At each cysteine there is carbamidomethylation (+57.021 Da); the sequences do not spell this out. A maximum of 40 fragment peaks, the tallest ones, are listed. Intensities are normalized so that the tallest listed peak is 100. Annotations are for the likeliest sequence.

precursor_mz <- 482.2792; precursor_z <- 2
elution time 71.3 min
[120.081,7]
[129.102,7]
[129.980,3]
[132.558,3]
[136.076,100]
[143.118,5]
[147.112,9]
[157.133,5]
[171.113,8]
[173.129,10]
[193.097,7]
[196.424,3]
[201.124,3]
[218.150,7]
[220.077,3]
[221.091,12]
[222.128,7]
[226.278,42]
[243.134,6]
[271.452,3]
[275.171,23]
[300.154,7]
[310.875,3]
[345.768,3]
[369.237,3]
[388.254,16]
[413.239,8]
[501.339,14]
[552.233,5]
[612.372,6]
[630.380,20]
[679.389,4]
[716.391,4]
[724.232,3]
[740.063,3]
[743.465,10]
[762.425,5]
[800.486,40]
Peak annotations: 147.112: y1 +K; 218.150: y2 +A; 275.171: y3 +G; 388.254: y4 +I; 501.339: y5 +L; 630.380: y6 +E; 743.465: y7 +I; 800.486: y8 +G; 221.091: b2 +YG; 129.102: y1-H2O; 201.124: y2-NH3; 612.372: y6-H2O; 193.097: a2; 143.118: int. GI-CO; 171.113: int. GI; 243.134: int. IE; 300.154: int. GIE; 413.239: int. GIEL; 136.076: Y immonium
Matches:
1. YGIELIGAK, 99%
Modified residues: none; Error: +0.2 ppm; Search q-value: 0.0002; Source protein: Carbamoyl phosphate synthase arginine-specific large chain, chloroplastic (CHLRE_08g358580v5, A0A2K3DGA4); Protein's organism: Chlamydomonas reinhardtii; Residues the ladder does not order: none

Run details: The study's record names Synechocystis sp. PCC 6803 and Chlamydomonas reinhardtii. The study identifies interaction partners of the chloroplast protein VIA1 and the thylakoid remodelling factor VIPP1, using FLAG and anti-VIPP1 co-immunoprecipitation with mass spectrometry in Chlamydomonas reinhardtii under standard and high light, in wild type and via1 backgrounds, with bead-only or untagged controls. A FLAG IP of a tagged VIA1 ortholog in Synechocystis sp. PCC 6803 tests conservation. Conditions of this sample: extract: co-immunoprecipitation eluate, in-gel trypsin digest. The peptides come from proteins digested with trypsin. Fragmentation = HCD.